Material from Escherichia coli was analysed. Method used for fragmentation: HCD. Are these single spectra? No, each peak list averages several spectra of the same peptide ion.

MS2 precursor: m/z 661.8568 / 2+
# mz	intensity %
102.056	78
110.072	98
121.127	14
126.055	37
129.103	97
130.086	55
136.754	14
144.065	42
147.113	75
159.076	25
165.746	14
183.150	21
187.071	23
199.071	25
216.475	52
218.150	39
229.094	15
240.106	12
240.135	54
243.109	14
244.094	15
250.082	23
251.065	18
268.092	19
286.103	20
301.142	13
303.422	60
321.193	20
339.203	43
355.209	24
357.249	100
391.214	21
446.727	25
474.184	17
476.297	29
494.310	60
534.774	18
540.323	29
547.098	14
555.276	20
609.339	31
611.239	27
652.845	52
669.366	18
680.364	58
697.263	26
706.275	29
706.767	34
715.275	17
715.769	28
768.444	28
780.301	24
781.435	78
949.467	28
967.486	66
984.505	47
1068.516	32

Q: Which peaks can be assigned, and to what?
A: 102.056 imm(E) | 110.072 imm(H) | 129.103 y1-H2O | 130.086 y1-NH3 | 147.113 y1 | 218.150 y2 | 240.135 b2 | 321.193 b3-H2O | 339.203 b3 | 355.209 y3 | 540.323 y5 | 555.276 b5 | 652.845 precursor-H2O++ | 669.366 y6 | 768.444 y7 | 967.486 y9-NH3 | 984.505 y9

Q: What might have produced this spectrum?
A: Q(pyro)KVTDVEGKHAK
Estimated confidence: very high